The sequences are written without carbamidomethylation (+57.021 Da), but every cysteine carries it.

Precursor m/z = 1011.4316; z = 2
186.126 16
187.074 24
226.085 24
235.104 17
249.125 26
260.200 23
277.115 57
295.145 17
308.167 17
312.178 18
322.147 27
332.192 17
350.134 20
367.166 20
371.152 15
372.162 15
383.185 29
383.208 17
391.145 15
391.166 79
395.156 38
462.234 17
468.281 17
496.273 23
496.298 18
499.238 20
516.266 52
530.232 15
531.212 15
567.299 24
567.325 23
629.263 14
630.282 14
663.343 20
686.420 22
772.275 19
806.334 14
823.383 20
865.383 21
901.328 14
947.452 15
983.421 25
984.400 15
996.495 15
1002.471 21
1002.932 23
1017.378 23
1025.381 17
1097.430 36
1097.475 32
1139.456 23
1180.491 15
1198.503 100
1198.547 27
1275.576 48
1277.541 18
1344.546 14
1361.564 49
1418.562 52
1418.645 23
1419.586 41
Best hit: FENVNGYTNCCFGFHR
Certainty: probable, 90%
Alternative assignments: n/a
PTMs: only the fixed ones | Formula: C88H120N26O26S2 | Monoisotopic mass: 2020.8309 Da | Precursor mass error: +8.8 ppm | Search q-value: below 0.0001 | Protein: Asparagine synthetase [glutamine-hydrolyzing] (ASNS, P08243) | Location: 34-49 | Protein's organism: Homo sapiens
Ion assignments: 249.125 -> a(2) | 277.115 -> b(2) | 312.178 -> y(2) | 391.166 -> b(3) | 499.238 -> y(4)-NH3 | 516.266 -> y(4) | 663.343 -> y(5) | 806.334 -> b(7)-H2O | 823.383 -> y(6) | 1097.430 -> y(8) | 1180.491 -> y(9)-H2O | 1198.503 -> y(9) | 1344.546 -> y(10)-NH3 | 1361.564 -> y(10) | 1418.562 -> y(11)

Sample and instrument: Source species: Homo sapiens. Sample details: material: induced pluripotent stem cells; strain: 32R1-P32. Cleavage enzyme: trypsin. The data come from TripleTOF 5600.